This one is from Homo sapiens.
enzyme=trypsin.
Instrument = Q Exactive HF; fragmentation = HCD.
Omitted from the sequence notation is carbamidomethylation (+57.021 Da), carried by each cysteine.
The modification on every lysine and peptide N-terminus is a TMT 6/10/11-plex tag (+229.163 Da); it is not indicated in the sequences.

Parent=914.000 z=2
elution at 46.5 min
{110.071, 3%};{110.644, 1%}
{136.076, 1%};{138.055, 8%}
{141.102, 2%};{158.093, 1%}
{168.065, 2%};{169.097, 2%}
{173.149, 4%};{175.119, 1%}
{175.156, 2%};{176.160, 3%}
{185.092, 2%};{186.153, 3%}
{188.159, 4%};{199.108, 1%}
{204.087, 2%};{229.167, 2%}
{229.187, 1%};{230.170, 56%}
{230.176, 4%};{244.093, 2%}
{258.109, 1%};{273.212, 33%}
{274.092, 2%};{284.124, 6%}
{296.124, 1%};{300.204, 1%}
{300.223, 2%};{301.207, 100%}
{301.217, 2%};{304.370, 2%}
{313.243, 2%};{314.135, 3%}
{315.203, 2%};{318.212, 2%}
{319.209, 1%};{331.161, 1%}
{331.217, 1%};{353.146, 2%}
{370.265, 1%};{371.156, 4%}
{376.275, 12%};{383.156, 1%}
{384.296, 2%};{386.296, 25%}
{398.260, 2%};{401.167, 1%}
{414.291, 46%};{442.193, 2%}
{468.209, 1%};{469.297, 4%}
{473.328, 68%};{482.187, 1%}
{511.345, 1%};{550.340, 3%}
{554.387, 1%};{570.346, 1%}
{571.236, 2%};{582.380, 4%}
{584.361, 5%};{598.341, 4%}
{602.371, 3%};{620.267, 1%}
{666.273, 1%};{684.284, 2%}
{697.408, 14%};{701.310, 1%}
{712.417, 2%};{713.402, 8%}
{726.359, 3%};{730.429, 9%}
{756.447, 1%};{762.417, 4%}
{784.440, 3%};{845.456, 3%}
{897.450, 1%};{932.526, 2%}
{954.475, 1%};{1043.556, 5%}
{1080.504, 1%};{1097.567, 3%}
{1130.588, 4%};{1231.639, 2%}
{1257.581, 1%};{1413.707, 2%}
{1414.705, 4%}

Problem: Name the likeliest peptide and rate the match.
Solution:
  AIPADSPTDQEPK - 99%

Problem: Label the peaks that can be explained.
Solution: 141.102 internal PA-CO, 169.097 internal PA, 185.092 internal SP, 199.108 internal PT, 230.170 cleaved tag, 244.093 internal DQ, 258.109 internal QE, 273.212 a1, 284.124 internal PAD, 296.124 internal PTD-H2O, 301.207 b1, 314.135 internal PTD, 371.156 internal PADS, 376.275 y1, 386.296 a2, 401.167 internal DSPT, 414.291 b2, 442.193 internal PTDQ, 468.209 internal PADSP, 473.328 y2, 511.345 b3, 554.387 a4, 571.236 internal PTDQE, 582.380 b4, 584.361 y3-H2O, 602.371 y3, 697.408 b5, 712.417 y4-H2O, 713.402 y4-NH3, 730.429 y4, 756.447 a6, 784.440 b6, 845.456 y5, 1043.556 y7, 1097.567 b9, 1130.588 y8, 1413.707 y11

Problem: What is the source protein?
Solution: Choline/ethanolamine transporter FLVCR1 (FLVCR1, Q9Y5Y0), residues 531 to 543.

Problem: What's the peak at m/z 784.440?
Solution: The m/z 784.440 peak is b6, meaning the first 6 residues (AIPADS), charge 1+.